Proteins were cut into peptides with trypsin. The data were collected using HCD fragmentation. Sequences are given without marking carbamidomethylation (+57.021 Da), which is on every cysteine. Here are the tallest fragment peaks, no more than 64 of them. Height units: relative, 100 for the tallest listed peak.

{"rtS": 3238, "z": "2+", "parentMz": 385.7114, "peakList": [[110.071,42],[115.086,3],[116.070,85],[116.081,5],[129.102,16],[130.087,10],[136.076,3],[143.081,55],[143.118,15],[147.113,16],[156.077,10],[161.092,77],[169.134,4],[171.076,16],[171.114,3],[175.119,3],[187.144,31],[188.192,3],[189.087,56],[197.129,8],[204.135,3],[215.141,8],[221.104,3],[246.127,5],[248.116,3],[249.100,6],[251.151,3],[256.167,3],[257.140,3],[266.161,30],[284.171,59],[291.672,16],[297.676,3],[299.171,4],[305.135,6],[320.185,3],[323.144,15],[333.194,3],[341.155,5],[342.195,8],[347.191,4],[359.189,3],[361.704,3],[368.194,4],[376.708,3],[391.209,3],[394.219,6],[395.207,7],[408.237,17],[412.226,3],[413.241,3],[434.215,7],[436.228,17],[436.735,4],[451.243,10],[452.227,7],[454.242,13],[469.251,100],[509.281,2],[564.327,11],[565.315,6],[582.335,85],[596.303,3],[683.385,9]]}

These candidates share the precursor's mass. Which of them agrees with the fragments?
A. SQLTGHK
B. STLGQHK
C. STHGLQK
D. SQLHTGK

B

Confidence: 99%
Ion assignments:
- 147.113: y1
- 284.171: y2
- 412.226: y3
- 469.251: y4
- 582.335: y5
- 291.672: y5++
- 683.385: y6
- 342.195: y6++
- 189.087: b2
- 359.189: b4
- 129.102: y1-H2O
- 130.087: y1-NH3
- 266.161: y2-H2O
- 394.219: y3-H2O
- 395.207: y3-NH3
- 451.243: y4-H2O
- 452.227: y4-NH3
- 565.315: y5-NH3
- 333.194: y6-H2O++
- 171.076: b2-H2O
- 161.092: a2
- 376.708: p-H2O++
- 143.118: internal LG-CO
- 171.114: internal LG
- 187.144: internal TL-CO
- 197.129: internal TL-H2O
- 215.141: internal TL
- 299.171: internal LGQ
- 323.144: internal GQH
- 436.228: internal LGQH
- 110.071: Imm-H